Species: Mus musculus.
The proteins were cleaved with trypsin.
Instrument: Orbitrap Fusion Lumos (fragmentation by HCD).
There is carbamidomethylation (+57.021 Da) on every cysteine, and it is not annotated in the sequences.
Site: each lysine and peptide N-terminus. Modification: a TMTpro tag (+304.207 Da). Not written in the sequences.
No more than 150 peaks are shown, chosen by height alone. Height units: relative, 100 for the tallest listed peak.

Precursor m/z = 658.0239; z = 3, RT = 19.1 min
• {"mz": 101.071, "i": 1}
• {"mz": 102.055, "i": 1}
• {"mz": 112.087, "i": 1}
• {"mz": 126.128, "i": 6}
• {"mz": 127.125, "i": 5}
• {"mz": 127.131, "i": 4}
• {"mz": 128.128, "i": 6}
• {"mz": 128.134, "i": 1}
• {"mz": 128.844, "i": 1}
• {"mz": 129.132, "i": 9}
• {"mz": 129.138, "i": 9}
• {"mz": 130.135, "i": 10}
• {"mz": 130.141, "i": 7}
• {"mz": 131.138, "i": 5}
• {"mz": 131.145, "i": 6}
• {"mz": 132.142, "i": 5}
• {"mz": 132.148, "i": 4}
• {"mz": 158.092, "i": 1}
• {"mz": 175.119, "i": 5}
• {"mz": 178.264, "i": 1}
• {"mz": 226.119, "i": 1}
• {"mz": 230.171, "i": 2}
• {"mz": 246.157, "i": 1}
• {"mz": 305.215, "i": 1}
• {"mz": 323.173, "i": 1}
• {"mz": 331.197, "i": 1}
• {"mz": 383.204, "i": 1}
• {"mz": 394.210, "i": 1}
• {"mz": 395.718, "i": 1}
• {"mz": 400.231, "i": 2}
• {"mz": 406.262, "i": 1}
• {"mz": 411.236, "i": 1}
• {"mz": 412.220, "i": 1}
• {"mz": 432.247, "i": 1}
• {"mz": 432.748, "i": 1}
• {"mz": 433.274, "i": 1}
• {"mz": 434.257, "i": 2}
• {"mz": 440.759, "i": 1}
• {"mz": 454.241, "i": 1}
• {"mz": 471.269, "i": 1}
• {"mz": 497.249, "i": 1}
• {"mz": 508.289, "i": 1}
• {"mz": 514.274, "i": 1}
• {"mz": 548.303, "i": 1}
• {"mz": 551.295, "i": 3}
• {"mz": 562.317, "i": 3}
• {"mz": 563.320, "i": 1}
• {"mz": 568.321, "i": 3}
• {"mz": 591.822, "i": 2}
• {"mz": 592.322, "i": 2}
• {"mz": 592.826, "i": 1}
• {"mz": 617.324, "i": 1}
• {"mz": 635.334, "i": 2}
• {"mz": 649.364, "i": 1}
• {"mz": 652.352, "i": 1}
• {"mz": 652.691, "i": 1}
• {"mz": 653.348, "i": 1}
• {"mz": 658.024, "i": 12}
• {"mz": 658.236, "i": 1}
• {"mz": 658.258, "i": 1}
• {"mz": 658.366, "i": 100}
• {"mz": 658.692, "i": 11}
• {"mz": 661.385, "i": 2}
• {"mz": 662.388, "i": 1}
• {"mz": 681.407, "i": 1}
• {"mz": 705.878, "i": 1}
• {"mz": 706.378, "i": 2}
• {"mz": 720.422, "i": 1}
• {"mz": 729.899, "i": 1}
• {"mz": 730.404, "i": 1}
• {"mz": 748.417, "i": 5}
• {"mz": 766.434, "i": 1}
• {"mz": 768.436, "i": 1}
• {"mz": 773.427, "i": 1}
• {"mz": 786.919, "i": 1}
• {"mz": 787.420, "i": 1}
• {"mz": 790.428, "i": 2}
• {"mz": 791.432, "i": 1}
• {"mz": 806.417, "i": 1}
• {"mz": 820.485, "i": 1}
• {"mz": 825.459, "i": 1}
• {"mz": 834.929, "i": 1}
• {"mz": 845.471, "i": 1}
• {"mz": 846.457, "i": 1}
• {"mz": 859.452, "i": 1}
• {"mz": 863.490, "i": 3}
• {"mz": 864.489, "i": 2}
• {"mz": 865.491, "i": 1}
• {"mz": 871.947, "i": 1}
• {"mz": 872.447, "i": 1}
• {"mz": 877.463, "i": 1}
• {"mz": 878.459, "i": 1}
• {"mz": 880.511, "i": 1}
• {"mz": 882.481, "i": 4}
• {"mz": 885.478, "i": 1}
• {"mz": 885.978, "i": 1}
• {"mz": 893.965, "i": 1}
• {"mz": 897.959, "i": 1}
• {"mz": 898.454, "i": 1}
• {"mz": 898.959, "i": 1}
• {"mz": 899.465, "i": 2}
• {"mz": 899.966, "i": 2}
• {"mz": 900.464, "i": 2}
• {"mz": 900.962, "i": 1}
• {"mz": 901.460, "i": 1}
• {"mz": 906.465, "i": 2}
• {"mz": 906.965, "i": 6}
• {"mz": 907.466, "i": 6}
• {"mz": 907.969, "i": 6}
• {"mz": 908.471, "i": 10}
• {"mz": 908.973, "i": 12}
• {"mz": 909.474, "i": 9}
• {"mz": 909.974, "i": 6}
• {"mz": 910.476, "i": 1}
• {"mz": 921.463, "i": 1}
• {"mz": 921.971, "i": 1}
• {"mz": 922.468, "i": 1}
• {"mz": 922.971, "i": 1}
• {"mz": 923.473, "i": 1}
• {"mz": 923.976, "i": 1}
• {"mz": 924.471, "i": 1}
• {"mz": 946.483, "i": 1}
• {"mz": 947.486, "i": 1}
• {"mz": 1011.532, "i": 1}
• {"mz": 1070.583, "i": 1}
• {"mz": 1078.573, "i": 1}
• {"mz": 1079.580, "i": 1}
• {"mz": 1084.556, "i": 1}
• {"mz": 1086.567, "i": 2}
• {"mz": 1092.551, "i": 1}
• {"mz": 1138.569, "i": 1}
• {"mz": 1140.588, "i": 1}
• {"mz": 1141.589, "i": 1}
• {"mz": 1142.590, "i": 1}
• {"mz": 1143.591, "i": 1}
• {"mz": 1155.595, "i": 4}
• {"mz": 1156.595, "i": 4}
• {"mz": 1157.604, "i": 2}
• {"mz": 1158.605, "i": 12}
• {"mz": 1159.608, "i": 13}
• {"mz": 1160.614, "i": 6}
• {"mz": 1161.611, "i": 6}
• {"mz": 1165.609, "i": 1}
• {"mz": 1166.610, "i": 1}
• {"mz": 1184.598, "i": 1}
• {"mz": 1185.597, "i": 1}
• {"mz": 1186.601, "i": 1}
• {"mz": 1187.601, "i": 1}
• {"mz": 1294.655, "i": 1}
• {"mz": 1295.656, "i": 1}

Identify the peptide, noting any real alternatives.
  GAEVESSQPLRNPQR, almost certain

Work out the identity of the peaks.
658.024 is p+++; 130.135 is reporter; 129.132 is reporter; 129.138 is reporter; 130.141 is reporter; 131.145 is reporter; 126.128 is reporter; 128.128 is reporter; 175.119 is y1; 131.138 is reporter; 132.142 is reporter; 127.125 is reporter; 132.148 is reporter; 127.131 is reporter; 863.490 is y7-NH3; 562.317 is b3; 661.385 is b4; 591.822 is y10++; 864.489 is y7-NH3 13C; 592.322 is y10++ 13C; 706.378 is y12++ 13C; 790.428 is b5; 400.231 is y3; 514.274 is y4; 705.878 is y12++; 787.420 is b12++ 13C; 305.215 is cleaved tag; 652.352 is p-NH3+++; 1165.609 is y10-NH3; 1295.656 is y11-NH3 13C; 1166.610 is y10-NH3 13C; 662.388 is b4 13C; 877.463 is b6; 786.919 is b12++; 791.432 is b5 13C; 102.055 is Imm-E; 440.759 is y7++; 497.249 is y4-NH3; 101.071 is Imm-Q; 1079.580 is y9-NH3 13C; 433.274 is b2; 592.826 is y10++ 13C2; 652.691 is p-NH3+++ 13C; 729.899 is b11++; 112.087 is Imm-R-NH3; 432.247 is y7-NH3++; 158.092 is y1-NH3; 432.748 is y7-NH3++ 13C; 1092.551 is b8; 1294.655 is y11-NH3; 383.204 is y3-NH3; 548.303 is y9++; 865.491 is y7-NH3 13C2; 1078.573 is y9-NH3; 859.452 is b6-H2O; 563.320 is b3 13C; 880.511 is y7; 878.459 is b6 13C; 128.134 is reporter; 946.483 is b7-H2O; 766.434 is y6-NH3; 947.486 is b7-H2O 13C
Likely co-fragmented peptide: EGGSLPPQAR [z=2] - 246.157 is y2; 471.269 is y4; 568.321 is y5; 635.334 is b4; 681.407 is y6; 748.417 is b5; 768.436 is y7; 825.459 is y8; 845.471 is b6; 882.481 is y9; 1070.583 is b8